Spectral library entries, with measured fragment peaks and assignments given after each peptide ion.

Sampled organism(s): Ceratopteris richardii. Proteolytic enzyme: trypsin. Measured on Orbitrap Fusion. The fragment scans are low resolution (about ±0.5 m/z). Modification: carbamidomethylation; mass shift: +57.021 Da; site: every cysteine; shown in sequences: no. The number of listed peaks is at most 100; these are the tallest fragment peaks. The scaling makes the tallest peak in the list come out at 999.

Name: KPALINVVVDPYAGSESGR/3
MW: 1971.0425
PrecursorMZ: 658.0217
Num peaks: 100
314.2 41
319.3 66
368.8 80 b7++
404.4 59
410.1 71
417.2 70
418.2 76
418.9 68
437.2 35
448.2 65 y4
453.4 110 y9-H2O++
462.3 999 y9++
463.4 39
468.0 110 b9++
475.3 77
519.9 453 y10++
523.6 50
524.5 36
525.4 510 b10++
526.3 102
534.1 57
535.2 160 y5
536.1 41 y5 13C
543.3 70
557.3 46
562.5 90
564.3 60
565.9 44
569.4 172 y11++
570.3 38
573.6 49
574.3 127
575.4 63
592.2 728 y6
593.2 192 y6 13C
594.3 41
599.2 49
601.0 182
601.8 72
605.9 46
608.5 49
618.9 64 y12++
621.4 42
627.3 39
633.4 41
635.0 36
637.4 63 b6
640.4 79
641.4 167
642.6 51
645.3 53 y7-H2O
646.2 104 y7-NH3
646.9 52
648.1 41
648.9 109
649.9 55
663.3 81 y7
682.4 57
690.8 293 b13++
691.4 298
707.4 40
719.6 132 b14++
736.4 214 b7
737.4 78 b7 13C
758.4 36
763.1 74
774.4 169
789.4 37
806.6 72
807.4 42
818.5 41
821.5 52
826.3 109 y8
827.5 166 b16++
835.5 232 b8
836.5 119 b8 13C
870.7 48
871.4 46
873.4 79
888.5 54
923.4 549 y9
924.4 231 y9 13C
925.4 57
934.6 246 b9
935.5 103 b9 13C
944.4 43
1003.4 56
1031.5 42 b10-H2O
1038.4 322 y10
1039.4 141 y10 13C
1040.5 35
1049.6 400 b10
1050.5 185 b10 13C
1051.5 53
1103.5 37
1104.6 40
1132.5 40
1137.4 131 y11
1138.5 79 y11 13C
1252.7 35
Est. probability: 0.99

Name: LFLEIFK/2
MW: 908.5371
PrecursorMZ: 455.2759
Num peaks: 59
233.1 354 a2
234.1 30
239.1 400
241.2 19
260.4 13
261.1 275 b2
262.1 38
279.1 12
294.2 21 y2
297.1 15
325.6 13
333.0 15
347.4 12
349.1 23
351.2 20
353.2 19
355.0 11
359.2 11
367.1 18
374.3 37 b3
381.3 18
393.1 14
395.0 14
397.1 11
398.9 16
407.3 21 y3
409.1 15
411.0 23
415.1 11
419.3 14
424.2 12
425.1 17
427.2 24
429.4 13
433.2 15
434.9 18
436.3 13
437.1 184
438.1 90
441.6 12
443.0 14
443.9 32
445.8 66
446.8 79
475.4 19
503.3 12
536.3 92 y4
569.3 12
616.4 13
621.3 21
629.9 12
648.7 28
649.4 999 y5
650.4 323 y5 13C
651.4 19
710.3 11
763.5 34 b6
796.5 120 y6
797.4 51 y6 13C
Est. probability: 0.99

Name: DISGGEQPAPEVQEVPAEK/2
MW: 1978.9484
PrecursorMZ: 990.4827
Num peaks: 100
290.2 64
385.3 54
444.2 731 y4
445.1 197 y4 13C
474.4 57
543.1 82
595.1 68
649.8 67
652.2 54
653.9 128
654.7 98
669.3 191 b7-H2O
672.3 120 y6
679.5 110
685.5 97
687.3 157 b7
688.5 142
694.3 165
702.2 119
711.2 196
714.4 79
734.9 52
760.5 79
776.3 59 y14++
778.9 56
780.7 97
781.5 122
787.7 290
800.5 222 y7
806.4 130
823.3 56
825.7 98
831.9 86
833.6 180
845.6 207
847.5 186
855.4 215 b9
856.3 73 b9 13C
865.9 146
867.6 73 y17-H2O++
868.5 126
876.9 90
880.9 64
899.5 97 y8
906.5 101
911.0 148
920.9 221
937.5 250
942.4 126
946.1 159
950.3 103
956.2 63
958.4 130
961.4 84
962.1 279
963.4 112
964.4 58
966.2 344
969.8 210
972.1 524
972.9 128
973.5 80
978.3 428
981.8 137
1029.5 96
1082.4 65
1083.8 54
1125.6 579 y10
1126.7 387 y10 13C
1129.5 387
1130.7 72
1135.4 207
1156.2 130
1161.4 57
1166.6 66
1180.4 103
1192.1 75
1198.6 104
1211.5 81
1236.5 139
1266.4 213
1291.9 115
1293.6 999 y12
1294.6 385 y12 13C
1308.7 103 b13
1348.9 155
1351.7 141
1390.4 56
1404.6 70 y13-NH3
1423.1 81
1463.8 66
1479.8 72
1518.6 202 b15-H2O
1536.6 539 b15
1537.6 162 b15 13C
1538.7 54
1550.7 105 y14
1607.7 53 y15
1620.7 87
1664.9 62 y16
Est. probability: 0.99

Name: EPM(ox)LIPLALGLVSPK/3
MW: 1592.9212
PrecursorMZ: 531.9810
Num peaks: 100
246.1 57
262.7 67
293.2 72
316.2 73
331.2 440 y3
346.1 78 a3
347.3 63
357.3 422 y7++
359.2 73
383.5 55
392.9 110 y8++
394.4 59
395.3 160
397.1 100
402.3 95
415.5 56
417.4 61
423.3 61
430.3 296 y4
432.1 321
439.6 109
441.3 90 b8++
445.4 82
455.6 101
456.9 103
459.1 89
469.5 180
470.3 75
471.3 60
475.4 66
477.4 91
479.1 82
481.3 184
483.7 62
486.9 74
488.1 81
488.9 738 b9-H2O++ or y10-H2O++
496.1 64
497.0 462
497.9 999 b9++ or y10++
498.7 90
501.0 118
503.3 84
504.7 87
505.5 103
507.2 103
509.5 149
510.8 121
512.2 62
513.1 302
514.1 764
515.2 537
517.4 497 b10-H2O++
519.2 72
520.6 123
521.7 242
522.8 285
523.5 109
525.4 157
543.3 279 y5
554.3 96 y11++
555.0 106
564.3 269
573.8 353
574.6 149
582.5 600
583.3 346
584.2 63
584.8 94
587.8 95
599.7 67
600.3 918 y6 or b5
601.2 544
602.0 78
623.2 407
623.9 364
625.9 101
632.6 513 b12++
653.7 70
656.1 82
667.4 162
676.1 102
676.9 66
684.6 150 y13++
690.7 108
695.2 98
703.4 147
713.5 206 y7
714.4 70 y7 13C
717.5 64
751.4 117
759.6 59
803.8 68
811.2 60
863.2 258
865.4 58
881.5 385 b8
882.5 206 b8 13C
897.3 58
938.4 56
Est. probability: 0.99